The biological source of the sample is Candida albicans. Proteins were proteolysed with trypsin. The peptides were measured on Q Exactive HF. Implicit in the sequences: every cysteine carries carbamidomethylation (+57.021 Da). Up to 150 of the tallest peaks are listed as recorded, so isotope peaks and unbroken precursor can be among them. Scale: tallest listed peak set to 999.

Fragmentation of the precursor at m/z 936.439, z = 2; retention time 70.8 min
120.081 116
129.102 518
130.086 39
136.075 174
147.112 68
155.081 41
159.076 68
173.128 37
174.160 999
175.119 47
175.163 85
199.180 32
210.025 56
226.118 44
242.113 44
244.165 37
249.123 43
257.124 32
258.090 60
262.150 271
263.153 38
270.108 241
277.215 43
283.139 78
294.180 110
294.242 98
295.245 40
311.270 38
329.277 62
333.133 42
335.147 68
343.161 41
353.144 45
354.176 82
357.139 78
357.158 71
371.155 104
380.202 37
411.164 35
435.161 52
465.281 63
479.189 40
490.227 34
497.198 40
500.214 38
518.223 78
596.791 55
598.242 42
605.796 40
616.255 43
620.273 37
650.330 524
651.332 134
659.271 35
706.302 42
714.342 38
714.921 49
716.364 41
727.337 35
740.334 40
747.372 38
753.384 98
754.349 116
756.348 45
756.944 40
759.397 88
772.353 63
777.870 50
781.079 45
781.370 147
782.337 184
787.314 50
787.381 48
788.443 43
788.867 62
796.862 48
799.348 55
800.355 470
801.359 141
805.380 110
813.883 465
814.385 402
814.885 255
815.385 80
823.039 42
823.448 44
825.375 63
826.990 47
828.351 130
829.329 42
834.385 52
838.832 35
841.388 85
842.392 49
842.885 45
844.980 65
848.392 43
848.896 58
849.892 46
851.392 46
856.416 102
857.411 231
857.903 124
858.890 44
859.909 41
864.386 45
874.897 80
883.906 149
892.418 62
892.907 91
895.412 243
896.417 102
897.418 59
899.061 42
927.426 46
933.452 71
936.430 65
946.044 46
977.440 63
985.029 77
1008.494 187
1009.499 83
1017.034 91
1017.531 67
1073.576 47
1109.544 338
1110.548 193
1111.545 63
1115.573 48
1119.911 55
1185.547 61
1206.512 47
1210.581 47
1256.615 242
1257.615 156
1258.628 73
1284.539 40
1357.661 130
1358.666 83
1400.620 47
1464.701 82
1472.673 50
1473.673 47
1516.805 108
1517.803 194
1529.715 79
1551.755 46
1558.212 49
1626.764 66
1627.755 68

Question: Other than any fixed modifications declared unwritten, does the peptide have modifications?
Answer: The answer is no.

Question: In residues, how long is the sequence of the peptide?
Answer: The peptide is 17 residues long.

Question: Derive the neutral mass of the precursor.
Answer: Applying (m/z − 1.00728) × 2 yields 1870.863 Da.

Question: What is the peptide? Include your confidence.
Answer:
* SASPGDTFTLNMPCVFK	99%

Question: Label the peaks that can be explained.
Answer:
120.081: F immonium
129.102: y1-H2O
130.086: y1-NH3
147.112: y1
159.076: b2
242.113: internal SPG
270.108: internal PGD
294.180: y2
343.161: b4
357.139: internal SPGD
357.158: internal PCV
371.155: internal PGDT
497.198: b6-H2O
518.223: internal PGDTF
598.242: b7-H2O
616.255: b7
650.330: y5
651.332: y5 M+1
756.348: y13-H2O++
781.370: y6
813.883: y14++
814.385: y14++ M+1
814.885: y14++ M+2
815.385: y14++ M+3
848.392: y15-H2O++
848.896: y15-H2O++ M+1
883.906: y16-H2O++
895.412: y7
896.417: y7 M+1
897.418: y7 M+2
927.426: parent-H2O++
936.430: parent++
1008.494: y8
1009.499: y8 M+1
1109.544: y9
1110.548: y9 M+1
1111.545: y9 M+2
1256.615: y10
1257.615: y10 M+1
1258.628: y10 M+2
1357.661: y11
1358.666: y11 M+1
1472.673: y12
1473.673: y12 M+1
1529.715: y13
1626.764: y14
1627.755: y14 M+1

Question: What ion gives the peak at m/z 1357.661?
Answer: The peak at m/z 1357.661 is assigned to y11, which represents the last 11 residues (TFTLNMPCVFK), charge 1+.